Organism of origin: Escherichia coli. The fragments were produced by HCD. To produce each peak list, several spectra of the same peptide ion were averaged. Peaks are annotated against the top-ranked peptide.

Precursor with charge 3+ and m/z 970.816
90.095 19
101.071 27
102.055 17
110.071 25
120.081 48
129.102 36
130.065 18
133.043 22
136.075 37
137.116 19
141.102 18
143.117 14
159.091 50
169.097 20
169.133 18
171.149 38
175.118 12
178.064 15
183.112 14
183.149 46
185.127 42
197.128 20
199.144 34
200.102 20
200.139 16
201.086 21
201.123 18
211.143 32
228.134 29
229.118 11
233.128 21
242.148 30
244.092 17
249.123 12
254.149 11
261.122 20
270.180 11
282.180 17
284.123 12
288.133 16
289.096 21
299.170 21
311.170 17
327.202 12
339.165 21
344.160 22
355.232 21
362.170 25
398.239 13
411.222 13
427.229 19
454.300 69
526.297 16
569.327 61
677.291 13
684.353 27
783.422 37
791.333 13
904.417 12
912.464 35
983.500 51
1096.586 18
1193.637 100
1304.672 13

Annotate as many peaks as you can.
185.127 -> y1 | 242.148 -> y2 | 355.232 -> y3 | 454.300 -> y4 | 569.327 -> y5 | 684.353 -> y6 | 783.422 -> y7 | 912.464 -> y8 | 983.500 -> y9 | 1096.586 -> y10 | 1193.637 -> y11 | 199.144 -> b2 | 270.180 -> b3 | 398.239 -> b4 | 526.297 -> b6 | 1304.672 -> y12-NH3 | 171.149 -> a2 | 141.102 -> internal-AP-CO | 169.097 -> internal-AP | 183.149 -> internal-PL-CO | 200.102 -> internal-AQ | 200.139 -> internal-NL-CO | 201.086 -> internal-AE | 201.123 -> internal-EV-CO | 211.143 -> internal-PL | 228.134 -> internal-NL | 229.118 -> internal-EV | 233.128 -> internal-PY-CO | 244.092 -> internal-EN | 261.122 -> internal-PY | 282.180 -> internal-PLA | 288.133 -> internal-TW | 289.096 -> internal-C[Carbamidomethyl]Q | 299.170 -> internal-VAQ | 344.160 -> internal-PYT-H2O | 362.170 -> internal-PYT | 411.222 -> internal-PLAE | 677.291 -> internal-PYTWE | 791.333 -> internal-PYTWEN | 101.071 -> Imm-Q | 102.055 -> Imm-E | 133.043 -> Imm-C(cam) | 136.075 -> Imm-Y | 159.091 -> Imm-W

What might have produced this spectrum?
VVAQGAPYTWENLC[Carbamidomethyl]QPLAEVDDVLGR[Label:13C(6)15N(4)] [99%]

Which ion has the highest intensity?
m/z 1193.637 is labelled y11, which refers to the last 11 residues (PLAEVDDVLGR), charge 1+.

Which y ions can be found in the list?
y1, y2, y3, y4, y5, y6, y7, y8, y9, y10 and y11.

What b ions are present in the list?
b2, b3, b4 and b6.

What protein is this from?
Oligopeptidase A (prlC, P27298), residues 40 to 65.